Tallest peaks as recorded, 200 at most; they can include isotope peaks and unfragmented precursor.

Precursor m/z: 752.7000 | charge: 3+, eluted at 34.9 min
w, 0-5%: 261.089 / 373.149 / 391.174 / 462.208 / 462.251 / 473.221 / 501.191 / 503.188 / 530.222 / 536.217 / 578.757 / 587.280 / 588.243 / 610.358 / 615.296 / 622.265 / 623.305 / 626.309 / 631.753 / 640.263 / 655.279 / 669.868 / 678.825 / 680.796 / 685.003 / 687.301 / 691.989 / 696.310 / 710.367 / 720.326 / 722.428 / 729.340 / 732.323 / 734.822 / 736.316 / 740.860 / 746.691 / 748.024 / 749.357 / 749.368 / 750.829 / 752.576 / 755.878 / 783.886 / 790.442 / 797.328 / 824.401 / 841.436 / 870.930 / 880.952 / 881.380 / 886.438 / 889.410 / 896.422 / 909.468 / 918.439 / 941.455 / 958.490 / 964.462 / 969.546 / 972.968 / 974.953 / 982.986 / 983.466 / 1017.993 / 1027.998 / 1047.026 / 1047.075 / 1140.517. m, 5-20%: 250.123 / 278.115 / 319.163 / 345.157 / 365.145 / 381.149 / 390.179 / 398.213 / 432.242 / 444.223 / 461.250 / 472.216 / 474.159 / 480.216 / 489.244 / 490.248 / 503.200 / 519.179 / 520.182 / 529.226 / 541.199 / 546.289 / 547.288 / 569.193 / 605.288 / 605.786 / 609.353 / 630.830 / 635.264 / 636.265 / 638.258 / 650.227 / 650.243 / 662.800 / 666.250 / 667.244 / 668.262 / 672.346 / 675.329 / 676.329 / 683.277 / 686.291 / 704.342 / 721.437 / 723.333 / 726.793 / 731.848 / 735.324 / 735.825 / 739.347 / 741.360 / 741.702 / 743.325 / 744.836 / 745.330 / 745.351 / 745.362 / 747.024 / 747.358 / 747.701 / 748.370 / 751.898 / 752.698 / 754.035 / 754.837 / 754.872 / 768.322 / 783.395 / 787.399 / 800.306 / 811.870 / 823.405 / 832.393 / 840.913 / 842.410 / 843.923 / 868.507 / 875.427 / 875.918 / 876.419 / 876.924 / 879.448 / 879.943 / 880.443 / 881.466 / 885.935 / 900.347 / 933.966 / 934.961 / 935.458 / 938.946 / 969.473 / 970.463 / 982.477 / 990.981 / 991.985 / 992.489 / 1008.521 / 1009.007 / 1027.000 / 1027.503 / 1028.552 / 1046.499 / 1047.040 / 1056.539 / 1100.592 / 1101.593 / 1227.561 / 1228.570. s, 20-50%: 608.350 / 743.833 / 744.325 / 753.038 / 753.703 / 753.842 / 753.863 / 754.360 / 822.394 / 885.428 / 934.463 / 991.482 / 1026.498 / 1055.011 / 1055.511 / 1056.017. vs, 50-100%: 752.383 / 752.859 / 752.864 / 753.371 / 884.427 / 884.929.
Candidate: FGANVSDNDHVMTFLPLHNK (confident, 99%)
Mods: none | Chemical formula: C100H150N28O30S | Monoisotopic mass: 2255.0793 Da | Neutral mass: 2255.078 Da | Stretches of unproven order: N8-H10, P16-L17, H18-K20
Annotation:
y3 398.213
y5 608.350
y6 721.437
y7 868.507
y8 969.546
y9 1100.592
y13^2+ 783.395
y14^2+ 840.913
y15^2+ 884.427
y16^2+ 933.966
y17^2+ 990.981
y18^2+ 1026.498
y19^2+ 1055.011
b4 390.179
b5 489.244
b10^2+ 529.226
b11^2+ 578.757
b14^2+ 768.322
y14-NH3^2+ 832.393
y15-H2O^2+ 875.427
y15-NH3^2+ 875.918
y17-NH3^2+ 982.477
y18-NH3^2+ 1017.993
b4-NH3 373.149
b5-NH3 472.216
b12-H2O^2+ 635.264
b13-NH3^2+ 686.291
b19-H2O^2+ 1046.499
a5 461.250
precursor-H2O^3+ 746.691
precursor-NH3^3+ 747.024
precursor^3+ 752.698
a5 M+1 462.251
b5-NH3 M+1 473.221
b5 M+1 490.248
y5 M+1 609.353
y5 M+2 610.358
precursor-NH3^3+ M+1 747.358
precursor^3+ M+1 753.038
precursor^3+ M+2 753.371
precursor^3+ M+3 753.703
y15-NH3^2+ M+1 876.419
y15-NH3^2+ M+2 876.924
y15^2+ M+1 884.929
y15^2+ M+2 885.428
y15^2+ M+3 885.935
y16^2+ M+1 934.463
y16^2+ M+2 934.961
y16^2+ M+3 935.458
y17-NH3^2+ M+1 982.986
y17^2+ M+1 991.482
y17^2+ M+2 991.985
y17^2+ M+3 992.489
y18^2+ M+1 1027.000
y18^2+ M+2 1027.503
y18^2+ M+3 1027.998
y19^2+ M+1 1055.511
y19^2+ M+2 1056.017
y9 M+1 1101.593
Likely also present: YNSGNFFENLGDK (2+, m/z 752.84): b2 278.115, y3 319.163, b3 365.145, y4 432.242, y5 546.289, y6 675.329, b6 683.277, y7 822.394, y8 969.473, y11 1227.561

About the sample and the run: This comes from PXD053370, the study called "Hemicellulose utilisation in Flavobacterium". Biological source: Flavobacterium sp. F52. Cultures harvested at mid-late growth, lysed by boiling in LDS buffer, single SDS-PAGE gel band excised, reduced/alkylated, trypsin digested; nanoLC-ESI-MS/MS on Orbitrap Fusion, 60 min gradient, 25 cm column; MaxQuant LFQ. The sample: strain: DSM2064 (UW101); material: whole cells; medium: minimal A medium with xyloglucan. Digestion of the proteins employed trypsin. The data come from Orbitrap Fusion.